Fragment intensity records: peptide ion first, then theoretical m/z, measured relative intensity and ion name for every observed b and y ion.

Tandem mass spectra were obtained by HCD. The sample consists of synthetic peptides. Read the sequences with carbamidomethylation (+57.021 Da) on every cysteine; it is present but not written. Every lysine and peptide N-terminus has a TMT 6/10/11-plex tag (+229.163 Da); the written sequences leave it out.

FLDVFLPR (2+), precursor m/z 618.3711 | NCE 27
175.119 / 7 y1 | 272.172 / 11 y2 | 377.239 / 14 b1 | 385.256 / 4 y3 | 490.323 / 6 b2
605.350 / 100 b3 | 631.393 / 98 y5 | 704.418 / 8 b4 | 746.420 / 6 y6 | 851.486 / 13 b5
859.504 / 8 y7 | 964.570 / 25 b6

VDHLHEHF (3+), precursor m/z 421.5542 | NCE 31
166.086 / 20 y1 | 285.127 / 11 y4^2 | 291.166 / 17 b3^2 | 303.145 / 31 y2 | 329.239 / 7 b1
341.669 / 4 y5^2 | 347.708 / 2 b4^2 | 410.198 / 4 y6^2 | 416.237 / 21 b5^2 | 432.188 / 8 y3
444.266 / 100 b2 | 480.759 / 25 b6^2 | 549.288 / 10 b7^2 | 569.247 / 19 y4 | 581.324 / 70 b3
682.331 / 6 y5 | 694.409 / 40 b4 | 831.467 / 7 b5 | 960.510 / 12 b6

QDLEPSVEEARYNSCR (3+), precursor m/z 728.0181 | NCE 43
175.119 / 37 y1 | 335.150 / 5 y2 | 358.229 / 21 b1 | 422.182 / 10 y3 | 428.198 / 3 y6^2
463.717 / 30 y7^2 | 473.256 / 100 b2 | 528.238 / 13 y8^2 | 536.225 / 12 y4 | 586.340 / 39 b3
592.759 / 2 y9^2 | 642.294 / 2 y10^2 | 685.810 / 2 y11^2 | 699.288 / 23 y5 | 715.382 / 80 b4
734.336 / 38 y12^2 | 742.383 / 2 b11^2 | 798.857 / 2 y13^2 | 812.435 / 2 b5 | 855.389 / 14 y6
899.467 / 11 b6 | 912.913 / 3 y15^2 | 926.426 / 2 y7 | 998.536 / 2 b7 | 1004.468 / 3 b15^2
1127.578 / 2 b8

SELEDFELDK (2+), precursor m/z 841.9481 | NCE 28
317.202 / 8 b1 | 376.276 / 100 y1 | 446.245 / 23 b2 | 491.303 / 12 y2 | 559.329 / 11 b3
604.387 / 16 y3 | 688.371 / 16 b4 | 733.429 / 8 y4 | 803.398 / 60 b5 | 880.498 / 56 y5
950.467 / 8 b6 | 995.525 / 13 y6 | 1079.509 / 18 b7 | 1124.567 / 12 y7 | 1192.594 / 9 b8
1237.651 / 13 y8 | 1307.620 / 60 b9 | 1366.694 / 6 y9

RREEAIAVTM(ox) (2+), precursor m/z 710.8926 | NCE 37
166.053 / 36 y1 | 267.101 / 33 y2 | 386.271 / 8 b1 | 436.251 / 26 b5^2 | 492.793 / 46 b6^2
528.312 / 100 b7^2 | 542.372 / 12 b2 | 577.846 / 53 b8^2 | 628.370 / 31 b9^2 | 671.415 / 6 b3
871.495 / 5 b5 | 984.579 / 6 b6 | 1055.616 / 17 b7 | 1154.684 / 6 b8

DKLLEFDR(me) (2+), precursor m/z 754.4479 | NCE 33
189.135 / 100 y1 | 304.162 / 3 y2 | 345.197 / 12 b1 | 451.230 / 19 y3 | 464.815 / 4 b4^2
529.337 / 7 b5^2 | 580.273 / 4 y4 | 582.353 / 69 y7^2 | 602.871 / 4 b6^2 | 660.384 / 36 b7^2
693.357 / 5 y5 | 702.455 / 6 b2 | 806.441 / 5 y6 | 815.539 / 6 b3 | 928.623 / 5 b4
1057.666 / 14 b5 | 1163.699 / 8 y7 | 1204.734 / 2 b6 | 1319.761 / 44 b7

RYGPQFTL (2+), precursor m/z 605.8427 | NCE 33
132.102 / 7 y1 | 233.150 / 42 y2 | 352.208 / 28 b4^2 | 380.218 / 5 y3 | 386.271 / 14 b1
416.237 / 59 b5^2 | 489.772 / 65 b6^2 | 540.295 / 100 b7^2 | 703.409 / 3 b4 | 825.414 / 2 y7
831.467 / 21 b5 | 978.536 / 10 b6

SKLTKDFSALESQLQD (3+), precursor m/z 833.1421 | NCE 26
262.103 / 40 y2 | 375.187 / 20 y3 | 590.278 / 4 y5 | 680.942 / 50 b6^2 | 797.992 / 12 b8^2
890.053 / 22 b10^2 | 954.574 / 58 b11^2 | 998.090 / 30 b12^2 | 1062.119 / 82 b13^2 | 1118.661 / 100 b14^2